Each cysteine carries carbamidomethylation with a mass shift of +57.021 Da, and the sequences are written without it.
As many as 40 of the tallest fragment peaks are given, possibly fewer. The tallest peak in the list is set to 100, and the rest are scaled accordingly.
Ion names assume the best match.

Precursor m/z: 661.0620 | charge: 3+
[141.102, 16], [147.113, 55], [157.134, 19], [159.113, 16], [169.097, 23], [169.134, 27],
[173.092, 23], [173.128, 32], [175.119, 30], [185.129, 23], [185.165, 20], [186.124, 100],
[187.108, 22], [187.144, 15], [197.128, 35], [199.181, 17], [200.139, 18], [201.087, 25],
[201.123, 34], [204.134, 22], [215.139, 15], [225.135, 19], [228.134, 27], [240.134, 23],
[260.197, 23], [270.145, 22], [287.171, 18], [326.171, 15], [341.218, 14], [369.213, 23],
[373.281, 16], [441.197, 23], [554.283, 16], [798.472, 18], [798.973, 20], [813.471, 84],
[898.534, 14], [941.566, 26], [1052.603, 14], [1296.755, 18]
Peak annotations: 147.113 y1 +K, 260.197 y2 +L, 373.281 y3 +L, 187.144 y3++, 813.471 y7, 941.566 y8 +K, 1296.755 y11 +NLQ, 798.472 y14++ +SVI, 898.534 y16++ +TV, 186.124 b2 +GK, 287.171 b3 +T, 1052.603 y9-NH3, 169.097 b2-NH3, 270.145 b3-NH3, 369.213 b4-NH3, 228.134 b5-H2O++, 159.113 internal VS-CO, 169.134 internal PV-CO, 173.128 internal TV-CO, 187.108 internal VS, 197.128 internal PV, 201.123 internal TV, 326.171 internal PVE, 341.218 internal INL, 441.197 internal PVED, 554.283 internal PVEDL, 798.973 y14++ iso1
Possible identities:
  GKTVSVINLQKPVEDLLK 0.99
Elemental formula: C89H157N23O27
Calculated monoisotopic mass: 1980.1619 Da
Error: +1.1 ppm
Bond coverage: 9 of 17
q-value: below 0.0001
Source protein: Anti-sigma factor antagonist (VSAL_II0328, B6EQV4)
Location: 58-75

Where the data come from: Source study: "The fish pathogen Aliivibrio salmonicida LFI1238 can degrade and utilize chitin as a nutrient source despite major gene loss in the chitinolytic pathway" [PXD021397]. Biological source: Aliivibrio salmonicida LFI1238. Proteins were cut into peptides with trypsin. The peptide ions were fragmented by HCD; the mass spectrometer was Q Exactive.